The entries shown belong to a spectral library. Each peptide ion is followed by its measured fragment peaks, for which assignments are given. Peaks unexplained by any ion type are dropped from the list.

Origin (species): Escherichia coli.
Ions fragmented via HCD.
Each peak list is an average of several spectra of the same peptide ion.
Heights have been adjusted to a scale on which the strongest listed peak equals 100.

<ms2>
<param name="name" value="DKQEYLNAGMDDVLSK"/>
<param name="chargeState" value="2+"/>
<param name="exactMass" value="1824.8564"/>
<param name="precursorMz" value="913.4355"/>
<peakList>
  <p MZ="129.102" height="94" annotation="y1-H2O"/>
  <p MZ="130.087" height="21" annotation="y1-NH3"/>
  <p MZ="136.076" height="20" annotation="immonium Y"/>
  <p MZ="147.113" height="42" annotation="y1"/>
  <p MZ="201.123" height="7" annotation="internal-LS"/>
  <p MZ="216.134" height="19" annotation="a2"/>
  <p MZ="226.119" height="58" annotation="b2-H2O"/>
  <p MZ="230.113" height="12" annotation="internal-QE-CO"/>
  <p MZ="234.145" height="100" annotation="y2"/>
  <p MZ="244.129" height="62" annotation="b2"/>
  <p MZ="258.108" height="27" annotation="internal-QE"/>
  <p MZ="347.229" height="59" annotation="y3"/>
  <p MZ="354.177" height="29" annotation="b3-H2O"/>
  <p MZ="355.160" height="11" annotation="b3-NH3"/>
  <p MZ="372.188" height="53" annotation="b3"/>
  <p MZ="421.172" height="23" annotation="internal-QEY"/>
  <p MZ="446.297" height="33" annotation="y4"/>
  <p MZ="483.219" height="13" annotation="b4-H2O"/>
  <p MZ="501.231" height="33" annotation="b4"/>
  <p MZ="561.324" height="28" annotation="y5"/>
  <p MZ="636.298" height="11" annotation="a5"/>
  <p MZ="646.285" height="8" annotation="b5-H2O"/>
  <p MZ="664.292" height="23" annotation="b5"/>
  <p MZ="676.352" height="21" annotation="y6"/>
  <p MZ="749.377" height="11" annotation="a6"/>
  <p MZ="759.364" height="7" annotation="b6-H2O"/>
  <p MZ="760.357" height="7" annotation="b6-NH3"/>
  <p MZ="777.378" height="31" annotation="b6"/>
  <p MZ="807.393" height="12" annotation="y7"/>
  <p MZ="864.413" height="69" annotation="y8"/>
  <p MZ="891.420" height="13" annotation="b7"/>
  <p MZ="904.924" height="12" annotation="p-NH3++"/>
  <p MZ="935.451" height="53" annotation="y9"/>
  <p MZ="962.456" height="11" annotation="b8"/>
  <p MZ="1032.468" height="10" annotation="y10-NH3"/>
  <p MZ="1049.494" height="79" annotation="y10"/>
  <p MZ="1162.578" height="62" annotation="y11"/>
  <p MZ="1325.640" height="47" annotation="y12"/>
  <p MZ="1380.574" height="17" annotation="b12"/>
  <p MZ="1454.684" height="34" annotation="y13"/>
  <p MZ="1479.645" height="12" annotation="b13"/>
  <p MZ="1565.718" height="11" annotation="y14-NH3"/>
</peakList>
</ms2>
Confidence: 99%

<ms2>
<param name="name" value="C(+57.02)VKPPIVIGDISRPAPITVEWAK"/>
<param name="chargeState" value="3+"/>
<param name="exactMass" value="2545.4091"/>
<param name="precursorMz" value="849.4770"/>
<peakList>
  <p MZ="183.149" height="4" annotation="internal-PI-CO"/>
  <p MZ="195.113" height="2" annotation="internal-PP"/>
  <p MZ="200.139" height="2" annotation="y2-H2O"/>
  <p MZ="211.144" height="5" annotation="internal-PI"/>
  <p MZ="218.149" height="9" annotation="y2"/>
  <p MZ="226.154" height="2" annotation="internal-KP"/>
  <p MZ="228.170" height="2" annotation="internal-VK"/>
  <p MZ="308.196" height="6" annotation="internal-PPI"/>
  <p MZ="310.212" height="4" annotation="internal-PIV"/>
  <p MZ="404.229" height="12" annotation="y3"/>
  <p MZ="407.265" height="8" annotation="internal-PPIV"/>
  <p MZ="520.349" height="5" annotation="internal-PPIVI"/>
  <p MZ="533.271" height="5" annotation="y4"/>
  <p MZ="632.340" height="2" annotation="y5"/>
  <p MZ="720.412" height="80" annotation="y20+++"/>
  <p MZ="733.387" height="3" annotation="y6"/>
  <p MZ="734.418" height="9" annotation="y13++"/>
  <p MZ="763.110" height="10" annotation="y21+++"/>
  <p MZ="820.443" height="8" annotation="y15++"/>
  <p MZ="876.985" height="10" annotation="y16++"/>
  <p MZ="926.519" height="13" annotation="y17++"/>
  <p MZ="943.530" height="4" annotation="y8"/>
  <p MZ="983.060" height="6" annotation="y18++"/>
  <p MZ="1031.589" height="34" annotation="y19++"/>
  <p MZ="1071.111" height="4" annotation="y20-H2O++"/>
  <p MZ="1071.609" height="6" annotation="y20-NH3++"/>
  <p MZ="1080.115" height="100" annotation="y20++"/>
  <p MZ="1111.614" height="6" annotation="y10"/>
  <p MZ="1144.161" height="6" annotation="y21++"/>
  <p MZ="1354.747" height="1" annotation="y12"/>
  <p MZ="1467.830" height="2" annotation="y13"/>
  <p MZ="1639.882" height="4" annotation="y15"/>
  <p MZ="1752.964" height="2" annotation="y16"/>
</peakList>
</ms2>
Confidence: 99%

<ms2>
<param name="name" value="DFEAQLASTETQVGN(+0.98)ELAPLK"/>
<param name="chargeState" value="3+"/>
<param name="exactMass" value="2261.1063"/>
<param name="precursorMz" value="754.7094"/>
<peakList>
  <p MZ="183.149" height="14" annotation="internal-PL-CO"/>
  <p MZ="211.144" height="14" annotation="internal-PL"/>
  <p MZ="230.113" height="17" annotation="internal-TQ"/>
  <p MZ="235.107" height="94" annotation="a2"/>
  <p MZ="263.103" height="41" annotation="b2"/>
  <p MZ="272.124" height="20" annotation="internal-VGN(+0.98)"/>
  <p MZ="357.250" height="100" annotation="y3"/>
  <p MZ="392.145" height="27" annotation="b3"/>
  <p MZ="428.287" height="26" annotation="y4"/>
  <p MZ="463.183" height="17" annotation="b4"/>
  <p MZ="541.371" height="13" annotation="y5"/>
  <p MZ="704.324" height="15" annotation="b6"/>
  <p MZ="785.439" height="12" annotation="y7"/>
  <p MZ="842.461" height="75" annotation="y8"/>
  <p MZ="941.528" height="26" annotation="y9"/>
</peakList>
</ms2>
Confidence: 99%